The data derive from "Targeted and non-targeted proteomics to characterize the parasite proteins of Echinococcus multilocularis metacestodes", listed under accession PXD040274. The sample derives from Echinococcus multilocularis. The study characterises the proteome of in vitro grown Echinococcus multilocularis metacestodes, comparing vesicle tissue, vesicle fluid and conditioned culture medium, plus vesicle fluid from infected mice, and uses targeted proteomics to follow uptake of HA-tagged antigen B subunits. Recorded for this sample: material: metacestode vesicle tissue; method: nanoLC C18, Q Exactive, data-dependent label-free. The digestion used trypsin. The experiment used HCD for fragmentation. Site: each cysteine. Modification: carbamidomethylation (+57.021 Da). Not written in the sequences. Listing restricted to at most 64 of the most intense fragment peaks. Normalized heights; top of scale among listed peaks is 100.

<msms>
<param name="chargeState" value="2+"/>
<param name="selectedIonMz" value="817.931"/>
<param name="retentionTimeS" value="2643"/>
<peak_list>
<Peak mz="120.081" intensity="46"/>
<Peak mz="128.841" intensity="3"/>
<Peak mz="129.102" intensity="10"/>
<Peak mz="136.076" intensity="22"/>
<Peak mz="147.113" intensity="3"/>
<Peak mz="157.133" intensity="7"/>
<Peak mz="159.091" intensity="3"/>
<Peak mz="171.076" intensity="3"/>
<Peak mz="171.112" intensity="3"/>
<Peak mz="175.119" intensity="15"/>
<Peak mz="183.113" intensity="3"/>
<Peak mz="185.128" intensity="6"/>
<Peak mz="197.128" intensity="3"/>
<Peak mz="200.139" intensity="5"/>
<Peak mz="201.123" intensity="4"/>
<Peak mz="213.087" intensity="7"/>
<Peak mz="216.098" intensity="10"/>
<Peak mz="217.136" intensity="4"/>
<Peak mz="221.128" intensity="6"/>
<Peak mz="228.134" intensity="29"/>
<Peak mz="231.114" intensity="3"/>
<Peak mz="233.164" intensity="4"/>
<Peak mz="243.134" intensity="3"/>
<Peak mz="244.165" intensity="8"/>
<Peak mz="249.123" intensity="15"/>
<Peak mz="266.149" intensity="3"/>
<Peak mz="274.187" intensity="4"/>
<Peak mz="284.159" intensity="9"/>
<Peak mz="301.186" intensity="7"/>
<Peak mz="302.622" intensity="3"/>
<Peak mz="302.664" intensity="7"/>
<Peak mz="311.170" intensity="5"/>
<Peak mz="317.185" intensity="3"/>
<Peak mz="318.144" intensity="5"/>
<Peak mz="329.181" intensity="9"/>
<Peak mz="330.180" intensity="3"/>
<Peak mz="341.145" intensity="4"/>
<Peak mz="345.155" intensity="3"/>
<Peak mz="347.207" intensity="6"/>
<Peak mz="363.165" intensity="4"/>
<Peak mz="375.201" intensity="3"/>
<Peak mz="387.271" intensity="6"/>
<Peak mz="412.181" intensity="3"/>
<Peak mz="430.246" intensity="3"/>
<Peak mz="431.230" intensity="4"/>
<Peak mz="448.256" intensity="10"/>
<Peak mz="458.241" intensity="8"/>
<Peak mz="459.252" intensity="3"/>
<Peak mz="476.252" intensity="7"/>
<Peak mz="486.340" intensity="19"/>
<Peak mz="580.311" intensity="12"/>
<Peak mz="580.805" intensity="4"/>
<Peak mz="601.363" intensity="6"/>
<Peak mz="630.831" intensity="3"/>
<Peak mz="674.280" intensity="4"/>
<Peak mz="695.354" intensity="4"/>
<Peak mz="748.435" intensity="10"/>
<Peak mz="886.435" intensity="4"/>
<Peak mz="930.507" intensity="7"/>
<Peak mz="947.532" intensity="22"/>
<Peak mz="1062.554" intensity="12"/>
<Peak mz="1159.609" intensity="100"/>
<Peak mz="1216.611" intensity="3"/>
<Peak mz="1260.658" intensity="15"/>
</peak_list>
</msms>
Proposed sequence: GGLFTPDQAFDVIVR - 99%
Chemical formula: C75H115N19O22 | Theoretical neutral mass: 1633.8464 Da | Matched intensity: 69% | Bond coverage: 11 of 14 | Protein match: dynamin GTPase (EmuJ_000105900, A0A087VYT3) | Position in protein: 401-415 | Measured neutral mass: 1633.847 Da | Residues the ladder does not order: G1-L3, Q8-A9
Peaks accounted for: immonium F = 120.081, int GL = 171.112, y1+ = 175.119, a3+ = 200.139, int PD = 213.087, int FT-CO = 221.128, b3+ = 228.134, int FT-H2O = 231.114, int FT = 249.123, y2+ = 274.187, int PDQ = 341.145, a4+ = 347.207, b4+ = 375.201, y3+ = 387.271, int PDQA = 412.181, a5+ = 448.256, b5-H2O+ = 458.241, b5+ = 476.252, y4+ = 486.340, y10++ = 580.311, y5+ = 601.363, y11++ = 630.831, int PDQAFD = 674.280, y12-H2O++ = 695.354, y6+ = 748.435, y8-NH3+ = 930.507, y8+ = 947.532, y9+ = 1062.554, y10+ = 1159.609, y11+ = 1260.658